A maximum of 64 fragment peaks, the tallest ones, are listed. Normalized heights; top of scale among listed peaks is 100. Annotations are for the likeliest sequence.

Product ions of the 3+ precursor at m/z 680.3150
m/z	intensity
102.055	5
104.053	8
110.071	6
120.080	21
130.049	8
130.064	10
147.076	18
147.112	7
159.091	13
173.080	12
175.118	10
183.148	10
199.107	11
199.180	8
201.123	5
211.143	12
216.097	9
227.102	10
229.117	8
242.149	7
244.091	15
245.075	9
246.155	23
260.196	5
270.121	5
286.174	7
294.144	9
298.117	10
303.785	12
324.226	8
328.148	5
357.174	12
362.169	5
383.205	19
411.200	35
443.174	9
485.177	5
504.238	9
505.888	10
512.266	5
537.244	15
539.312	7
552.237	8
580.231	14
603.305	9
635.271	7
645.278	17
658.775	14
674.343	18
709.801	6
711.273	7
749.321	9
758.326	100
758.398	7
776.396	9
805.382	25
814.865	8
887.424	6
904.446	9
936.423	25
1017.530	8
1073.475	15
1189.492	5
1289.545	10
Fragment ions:
- y1 +R, 175.118
- y2 +A, 246.155
- y4 +EE, 504.238
- y5 +V, 603.305
- y6 +A, 674.343
- y7 +M, 805.382
- y8 +M, 936.423
- y9 +H, 1073.475
- y9++, 537.244
- y11 +TD, 1289.545
- y11++, 645.278
- y12++ +E, 709.801
- y13++ +P, 758.326
- y14++ +L, 814.865
- b2 +(-17.03)-QW, 298.117
- b3 +I, 411.200
- y13-H2O++, 749.321
- a2, 270.121
- a3, 383.205
- internal-LP-CO, 183.148
- internal-PE-CO, 199.107
- internal-VE-CO, 201.123
- internal-LP, 211.143
- internal-PE, 227.102
- internal-VE, 229.117
- internal-ILP, 324.226
- internal-PET, 328.148
- internal-PETD, 443.174
- internal-TDHM, 485.177
- internal-PETDH, 580.231
- internal-PETDHM, 711.273
- Imm-E, 102.055
- Imm-M, 104.053
- Imm-H, 110.071
- Imm-W, 159.091
Candidate: (-17.03)-QWILPETDHMMAVEEAR [99%]
Elemental formula: C89H135N23O28S2
Calculated mass: 2037.9288 Da
Explained intensity: 65%
Cleavages seen: 13 of 16
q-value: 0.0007
Neutral mass: 2037.923 Da

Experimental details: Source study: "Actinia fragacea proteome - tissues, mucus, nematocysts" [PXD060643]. The sample was sourced from Actinia fragacea. Recorded for this sample: extract: SDT buffer protein extract, trypsin digest. Digestion was done with trypsin. MS/MS on Q Exactive HF, fragmentation by HCD.